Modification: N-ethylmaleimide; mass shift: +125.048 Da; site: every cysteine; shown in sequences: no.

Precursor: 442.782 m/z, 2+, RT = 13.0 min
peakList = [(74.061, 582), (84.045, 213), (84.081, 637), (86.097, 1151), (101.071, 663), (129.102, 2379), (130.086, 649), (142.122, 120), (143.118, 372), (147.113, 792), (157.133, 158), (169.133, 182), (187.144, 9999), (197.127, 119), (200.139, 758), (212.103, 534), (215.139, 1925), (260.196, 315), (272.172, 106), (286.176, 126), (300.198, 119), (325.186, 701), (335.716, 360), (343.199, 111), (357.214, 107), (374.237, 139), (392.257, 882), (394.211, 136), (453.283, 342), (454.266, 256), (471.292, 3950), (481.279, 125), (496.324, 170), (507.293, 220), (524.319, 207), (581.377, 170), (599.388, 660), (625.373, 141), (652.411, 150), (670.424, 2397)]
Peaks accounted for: 74.061 (a1) | 84.081 (K-17 immonium) | 86.097 (L/I immonium) | 129.102 (y1-18) | 130.086 (y1-17) | 147.113 (y1) | 187.144 (a2) | 197.127 (b2-18) | 200.139 (int AK) | 212.103 (int PN) | 215.139 (b2) | 260.196 (y2) | 286.176 (b3) | 300.198 (y5(2+)) | 325.186 (int PNL) | 335.716 (y6(2+)) | 357.214 (y3-17) | 374.237 (y3) | 392.257 (y7(2+)) | 453.283 (y4-18) | 454.266 (y4-17) | 471.292 (y4) | 599.388 (y5) | 670.424 (y6)
Likeliest peptide: TLAKPNLK [very strong, 99%]
Calculated monoisotopic mass: 883.5491 Da
Share of listed intensity explained: 90%
Bonds covered: 7 of 7
Protein match: Trifunctional enzyme subunit beta, mitochondrial (Hadhb, Q60587)
Protein positions: 46-53
Organism: Rattus norvegicus
Residues the ladder does not order: none

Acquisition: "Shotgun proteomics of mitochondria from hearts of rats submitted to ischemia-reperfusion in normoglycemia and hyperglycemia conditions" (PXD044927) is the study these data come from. Sample origin: Rattus norvegicus. The sample: material: cardiac mitochondria; treatment: ex vivo ischemia-reperfusion; medium: hyperglycemic Krebs-Henseleit buffer. Protease: trypsin. Data were collected on Q Exactive HF.